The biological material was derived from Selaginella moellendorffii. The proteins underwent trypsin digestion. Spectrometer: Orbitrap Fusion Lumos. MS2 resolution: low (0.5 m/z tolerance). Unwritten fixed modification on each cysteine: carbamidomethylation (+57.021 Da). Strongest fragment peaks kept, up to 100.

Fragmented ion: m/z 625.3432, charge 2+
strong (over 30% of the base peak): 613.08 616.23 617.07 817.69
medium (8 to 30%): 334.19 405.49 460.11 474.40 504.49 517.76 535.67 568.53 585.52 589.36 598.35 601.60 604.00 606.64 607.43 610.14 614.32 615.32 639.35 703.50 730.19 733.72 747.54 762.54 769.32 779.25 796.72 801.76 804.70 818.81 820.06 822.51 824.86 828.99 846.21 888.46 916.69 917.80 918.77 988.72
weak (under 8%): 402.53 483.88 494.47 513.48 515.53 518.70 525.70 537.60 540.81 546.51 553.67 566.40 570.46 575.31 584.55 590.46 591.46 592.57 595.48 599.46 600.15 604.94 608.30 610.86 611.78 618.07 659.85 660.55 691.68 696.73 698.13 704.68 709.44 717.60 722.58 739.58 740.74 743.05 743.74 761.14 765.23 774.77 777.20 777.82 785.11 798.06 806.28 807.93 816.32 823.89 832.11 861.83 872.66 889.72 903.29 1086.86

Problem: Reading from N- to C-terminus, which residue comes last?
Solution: Residue: lysine (K).

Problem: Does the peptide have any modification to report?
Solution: Nope.

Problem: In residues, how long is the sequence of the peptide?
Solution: The peptide is 12 residues long.

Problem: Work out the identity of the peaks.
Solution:
  402.53 y4
  703.50 y7
  817.69 y8
  916.69 y9
  334.19 b3
  405.49 a4
  704.68 y7+i
  818.81 y8+i

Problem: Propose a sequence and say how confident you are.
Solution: YGLVNSVDAALK - almost certain

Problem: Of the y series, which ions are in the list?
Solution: y4, y7, y8 and y9.